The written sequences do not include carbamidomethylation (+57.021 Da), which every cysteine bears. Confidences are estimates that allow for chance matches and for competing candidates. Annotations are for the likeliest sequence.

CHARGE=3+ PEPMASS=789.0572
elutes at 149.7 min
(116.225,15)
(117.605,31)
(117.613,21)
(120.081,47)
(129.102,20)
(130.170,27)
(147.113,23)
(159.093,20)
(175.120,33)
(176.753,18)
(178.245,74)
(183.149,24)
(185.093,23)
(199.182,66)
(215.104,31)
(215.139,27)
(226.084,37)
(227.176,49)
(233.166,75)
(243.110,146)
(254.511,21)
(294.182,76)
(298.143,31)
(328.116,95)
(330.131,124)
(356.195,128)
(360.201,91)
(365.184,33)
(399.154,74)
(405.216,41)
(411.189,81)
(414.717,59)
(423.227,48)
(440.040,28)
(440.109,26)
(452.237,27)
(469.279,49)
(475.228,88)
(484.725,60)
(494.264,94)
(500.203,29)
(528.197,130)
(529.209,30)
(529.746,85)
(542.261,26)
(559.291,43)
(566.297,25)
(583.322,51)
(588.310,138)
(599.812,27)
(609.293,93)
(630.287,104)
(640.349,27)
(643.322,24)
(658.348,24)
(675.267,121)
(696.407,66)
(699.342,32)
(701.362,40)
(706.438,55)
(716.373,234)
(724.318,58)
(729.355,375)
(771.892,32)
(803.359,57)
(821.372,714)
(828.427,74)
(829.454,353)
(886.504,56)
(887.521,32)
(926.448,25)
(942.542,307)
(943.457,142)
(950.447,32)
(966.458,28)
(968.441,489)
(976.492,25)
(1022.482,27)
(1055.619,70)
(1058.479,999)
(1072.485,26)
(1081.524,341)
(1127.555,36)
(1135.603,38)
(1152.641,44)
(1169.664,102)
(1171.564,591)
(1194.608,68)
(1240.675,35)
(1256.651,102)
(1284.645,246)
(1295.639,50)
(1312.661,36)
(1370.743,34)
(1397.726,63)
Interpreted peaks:
m/z 147.113: y(1)
m/z 294.182: y(2)
m/z 423.227: y(3)
m/z 494.264: y(4)
m/z 609.293: y(5)
m/z 724.318: y(6)
m/z 821.372: y(7)
m/z 411.189: y(7)(2+)
m/z 968.441: y(8)
m/z 484.725: y(8)(2+)
m/z 1081.524: y(9)
m/z 1194.608: y(10)
m/z 630.287: b(6)
m/z 729.355: b(7)
m/z 365.184: b(7)(2+)
m/z 828.427: b(8)
m/z 414.717: b(8)(2+)
m/z 943.457: b(9)
m/z 1058.479: b(10)
m/z 529.746: b(10)(2+)
m/z 1171.564: b(11)
m/z 1284.645: b(12)
m/z 1397.726: b(13)
m/z 129.102: y(1)-H2O
m/z 405.216: y(3)-H2O
m/z 803.359: y(7)-H2O
m/z 701.362: a(7)
m/z 1256.651: a(12)
m/z 199.182: int(LI-CO)
m/z 215.104: int(VD)
m/z 227.176: int(LI)
m/z 328.116: int(PDD)
m/z 330.131: int(VDD)
m/z 399.154: int(PDDA)
m/z 528.197: int(PDDAE)
m/z 675.267: int(PDDAEF)
m/z 120.081: immonium F
Candidate: DRETGAVVDDLIIFPDDAEFK (prob. 99%)
Modifications: none; Calculated mass: 2364.1485 Da; Precursor error: +0.5 ppm; Bond coverage: 15 of 20; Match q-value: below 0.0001; From protein: Proteasomal ubiquitin receptor ADRM1 homolog (rpn-13, Q09289); Order taken from the database: D1-A6
Another precursor seems to contribute: NQILNLTTDNANILLQIDNAR, charge 3, m/z 789.76; its peaks: y(1) 175.120, b(2) 243.110, b(3) 356.195, y(3) 360.201, b(4) 469.279, y(4) 475.228, b(5) 583.322, y(5) 588.310, b(6) 696.407, y(6) 716.373, y(7) 829.454, y(8) 942.542, y(9) 1055.619, y(10) 1169.664, b(12) 1312.661

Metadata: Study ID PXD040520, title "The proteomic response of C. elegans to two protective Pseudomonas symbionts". Source organism: Caenorhabditis elegans. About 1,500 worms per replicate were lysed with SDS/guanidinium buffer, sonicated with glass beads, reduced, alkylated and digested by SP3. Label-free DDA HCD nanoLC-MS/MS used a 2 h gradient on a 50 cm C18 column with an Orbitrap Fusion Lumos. Experimental condition: material: whole body; genotype: wild type; treatment: Pseudomonas lurida MYb11; time: 12 h post L4 (young adult); medium: peptone-free medium plates. Protein digestion was performed with trypsin. Instrument = Orbitrap Fusion Lumos; fragmentation = HCD.